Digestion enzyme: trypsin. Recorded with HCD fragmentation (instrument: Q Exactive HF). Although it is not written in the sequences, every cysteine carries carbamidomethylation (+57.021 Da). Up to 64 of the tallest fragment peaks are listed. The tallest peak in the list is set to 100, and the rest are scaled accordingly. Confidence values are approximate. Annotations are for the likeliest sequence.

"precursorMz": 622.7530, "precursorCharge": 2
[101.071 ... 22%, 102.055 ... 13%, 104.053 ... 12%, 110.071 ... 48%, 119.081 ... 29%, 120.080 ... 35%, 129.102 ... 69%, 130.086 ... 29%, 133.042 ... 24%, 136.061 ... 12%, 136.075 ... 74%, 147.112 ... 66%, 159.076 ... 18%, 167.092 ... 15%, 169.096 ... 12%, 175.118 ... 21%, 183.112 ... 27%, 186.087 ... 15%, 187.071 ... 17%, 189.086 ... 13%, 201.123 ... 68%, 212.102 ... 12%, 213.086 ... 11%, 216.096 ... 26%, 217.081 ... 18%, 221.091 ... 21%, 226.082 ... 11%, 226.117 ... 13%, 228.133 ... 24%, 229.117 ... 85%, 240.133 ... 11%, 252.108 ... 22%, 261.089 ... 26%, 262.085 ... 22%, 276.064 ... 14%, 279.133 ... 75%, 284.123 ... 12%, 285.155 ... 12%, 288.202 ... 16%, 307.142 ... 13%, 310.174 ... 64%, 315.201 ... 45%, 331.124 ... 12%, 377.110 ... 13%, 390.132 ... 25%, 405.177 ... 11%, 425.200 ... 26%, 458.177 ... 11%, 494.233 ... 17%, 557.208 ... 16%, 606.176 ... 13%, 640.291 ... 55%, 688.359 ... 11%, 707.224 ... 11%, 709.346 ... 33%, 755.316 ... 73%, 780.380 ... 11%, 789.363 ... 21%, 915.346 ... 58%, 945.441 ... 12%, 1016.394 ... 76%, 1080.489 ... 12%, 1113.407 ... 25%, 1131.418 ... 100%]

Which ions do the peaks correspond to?
m/z 147.11: y1 +K
m/z 310.17: y2 +Y
m/z 425.20: y3 +D
m/z 640.29: y5 +SQ
m/z 755.32: y6 +D
m/z 915.35: y7 +C
m/z 458.18: y7^2+
m/z 1016.39: y8 +T
m/z 1131.42: y9 +D
m/z 229.12: b2 +ID
m/z 129.10: y1-H2O
m/z 130.09: y1-NH3
m/z 1113.41: y9-H2O
m/z 557.21: y9-H2O^2+
m/z 201.12: a2
m/z 189.09: DT-CO internal
m/z 216.10: SQ internal
m/z 217.08: DT internal
m/z 262.09: TC internal
m/z 276.06: CD internal
m/z 331.12: DSQ internal
m/z 377.11: DTC internal
m/z 101.07: Imm-Q
m/z 133.04: Imm-C(cam)
m/z 136.08: Imm-Y

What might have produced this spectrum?
IDTCDSQDYK
Reliability: probable, 90%

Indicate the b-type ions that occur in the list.
b2.

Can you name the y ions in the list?
y1, y2, y3, y5, y6, y7, y8 and y9.

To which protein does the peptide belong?
DBH-like monooxygenase protein 1 homolog isoform X1 (LOC116305630, A0A6P8J0I7, Actinia tenebrosa), residues 128 to 137.